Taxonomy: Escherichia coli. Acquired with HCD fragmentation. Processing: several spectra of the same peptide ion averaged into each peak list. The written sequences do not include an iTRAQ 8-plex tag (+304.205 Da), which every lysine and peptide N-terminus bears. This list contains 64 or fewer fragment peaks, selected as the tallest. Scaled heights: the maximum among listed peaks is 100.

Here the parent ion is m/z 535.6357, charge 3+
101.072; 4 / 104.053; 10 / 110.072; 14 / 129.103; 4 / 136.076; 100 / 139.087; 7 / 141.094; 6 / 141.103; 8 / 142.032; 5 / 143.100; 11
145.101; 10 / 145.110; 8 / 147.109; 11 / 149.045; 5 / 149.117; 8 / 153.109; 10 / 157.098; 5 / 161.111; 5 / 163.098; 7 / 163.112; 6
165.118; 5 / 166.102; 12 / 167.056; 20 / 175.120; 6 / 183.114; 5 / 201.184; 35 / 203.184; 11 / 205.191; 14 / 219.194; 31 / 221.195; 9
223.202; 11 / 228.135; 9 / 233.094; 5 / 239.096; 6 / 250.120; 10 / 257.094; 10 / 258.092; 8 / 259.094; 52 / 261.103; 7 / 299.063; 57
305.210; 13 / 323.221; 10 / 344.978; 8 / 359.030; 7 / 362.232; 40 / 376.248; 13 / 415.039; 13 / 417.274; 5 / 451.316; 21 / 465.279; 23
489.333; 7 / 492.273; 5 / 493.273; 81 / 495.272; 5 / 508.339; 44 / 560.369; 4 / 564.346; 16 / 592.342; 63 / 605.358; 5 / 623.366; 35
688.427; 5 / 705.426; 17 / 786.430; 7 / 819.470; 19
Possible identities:
  GMVLNYN[+0.9840]GK: confident
Intensity explained: 49%
Taxon: Escherichia coli
Peak identities:
| m/z | ion |
|---|---|
| 104.053 | M immonium |
| 136.076 | Y immonium |
| 228.135 | internal LN |
| 305.210 | whole tag |
| 362.232 | b_1 |
| 451.316 | y_1 |
| 465.279 | a_2 |
| 493.273 | b_2 |
| 508.339 | y_2 |
| 564.346 | a_3 |
| 592.342 | b_3 |
| 605.358 | y_3-18 |
| 623.366 | y_3 |
| 705.426 | b_4 |
| 786.430 | y_4 |
| 819.470 | b_5 |